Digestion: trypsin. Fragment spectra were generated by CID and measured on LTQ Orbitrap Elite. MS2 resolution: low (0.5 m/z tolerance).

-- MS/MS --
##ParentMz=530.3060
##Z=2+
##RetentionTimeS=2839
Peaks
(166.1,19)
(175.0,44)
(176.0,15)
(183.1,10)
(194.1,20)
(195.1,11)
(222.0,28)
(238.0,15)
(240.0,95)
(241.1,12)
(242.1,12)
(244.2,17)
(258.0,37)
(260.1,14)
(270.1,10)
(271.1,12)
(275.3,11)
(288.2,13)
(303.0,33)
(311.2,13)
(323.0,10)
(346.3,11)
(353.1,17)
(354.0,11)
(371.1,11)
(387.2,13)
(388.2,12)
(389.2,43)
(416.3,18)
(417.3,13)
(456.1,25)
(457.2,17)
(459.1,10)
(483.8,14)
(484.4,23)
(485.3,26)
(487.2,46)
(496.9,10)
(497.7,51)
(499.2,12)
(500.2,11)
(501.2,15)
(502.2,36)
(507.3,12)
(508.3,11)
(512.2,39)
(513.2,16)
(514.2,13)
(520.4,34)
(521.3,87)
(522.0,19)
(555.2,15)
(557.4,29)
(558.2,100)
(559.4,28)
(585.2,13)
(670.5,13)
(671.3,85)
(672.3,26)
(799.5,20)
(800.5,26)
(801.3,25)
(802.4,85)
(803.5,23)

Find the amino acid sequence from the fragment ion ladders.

The 2+ precursor ion, m/z 530.3060, has neutral mass 1058.597 Da.

y ions, from the C-terminus, starting at water plus a proton (19.018):
y1 175.0: +156.0 = R
y2 303.0: +128.0 = K/Q
y3 416.3: +113.3 = L/I
y4 487.2: +70.9 = A
y5 558.2: +71.0 = A
y6 671.3: +113.1 = L/I
y7 802.4: +131.1 = M
Taking the last y ion from MH+ leaves 257.2 = possibly A + W, or C(+57.02) + P, or E + K/Q, or R + T (order not shown)

b series, reading in from the N-terminus, initial value a proton (1.007):
b2 258.0: +257.0 = possibly A + W, or C(+57.02) + P, or E + K/Q, or R + T (order not shown)
b3 389.2: +131.2 = M
b4 502.2: +113.0 = L/I

Together the steps give {257.0}MLAAL(K/Q)R, with each open stretch written as its mass. L = Leu or Ile.

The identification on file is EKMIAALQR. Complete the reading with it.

257.0 = EK (calculated 257.138)
The peptide's calculated mass is 1058.591 Da.

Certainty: very strong
Identified fragments:
ion	m/z
y5	558.2
b2-H2O	240.0
precursor-H2O++	521.3
y7	802.4
y6	671.3
y4	487.2
y1	175.0
b3	389.2
b2	258.0
b4	502.2
y2	303.0
y5 isotope	559.4
y6 isotope	672.3
y7 isotope	803.5
y3	416.3
y4++	244.2
b5-H2O	555.2
b3-H2O	371.1